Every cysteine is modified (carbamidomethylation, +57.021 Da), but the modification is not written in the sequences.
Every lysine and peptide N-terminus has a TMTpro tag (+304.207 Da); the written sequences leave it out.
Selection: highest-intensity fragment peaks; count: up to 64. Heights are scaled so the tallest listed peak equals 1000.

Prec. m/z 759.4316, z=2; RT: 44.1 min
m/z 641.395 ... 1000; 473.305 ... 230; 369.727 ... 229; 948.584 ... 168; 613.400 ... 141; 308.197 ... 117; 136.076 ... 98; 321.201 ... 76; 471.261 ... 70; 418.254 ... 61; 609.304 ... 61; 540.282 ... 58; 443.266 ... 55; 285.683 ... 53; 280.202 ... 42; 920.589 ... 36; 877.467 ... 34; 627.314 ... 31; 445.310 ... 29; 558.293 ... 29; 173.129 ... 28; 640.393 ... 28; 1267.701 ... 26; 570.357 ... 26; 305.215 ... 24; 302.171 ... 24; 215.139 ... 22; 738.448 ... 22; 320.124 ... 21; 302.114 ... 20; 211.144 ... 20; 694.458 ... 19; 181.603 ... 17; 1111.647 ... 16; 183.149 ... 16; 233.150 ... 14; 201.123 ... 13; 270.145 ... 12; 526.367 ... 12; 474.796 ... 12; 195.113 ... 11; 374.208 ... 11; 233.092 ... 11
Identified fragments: 136.076 (imm. Y); 173.129 (int. SL-CO); 183.149 (int. PL-CO); 195.113 (int. PP); 201.123 (int. SL); 211.144 (int. PL); 215.139 (y2-H2O); 233.150 (y2); 302.171 (y3-H2O); 305.215 (cleaved tag); 308.197 (int. PPL); 374.208 (int. PLY); 445.310 (a2); 471.261 (int. PPLY); 473.305 (b2); 558.293 (int. PPLYS); 570.357 (b3); 613.400 (a4); 641.395 (b4); 738.448 (b5); 877.467 (y8); 920.589 (a7); 948.584 (b7); 1111.647 (b8); 1267.701 (b10-H2O)
Interpretation: PAPAPPLYSSLT
ID confidence: 0.99
Also possible: -
Modified residues: only the fixed ones
Molecular formula: C65[13C]7H113N13[15N]2O20
Error: +1.6 ppm
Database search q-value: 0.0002
Protein: Disintegrin and metalloproteinase domain-containing protein 9 (Adam9, Q61072)
Species: Mus musculus
Order not fixed by the main ion series: P1-A2, P6-L7, L11-T12

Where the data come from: Sampled organism(s): Mus musculus. Experimental condition: multiplex: pooled TMTpro-16plex channels of mixed experimental conditions. Protein digestion was performed with trypsin. Fragmentation by HCD; spectra measured on Orbitrap Eclipse.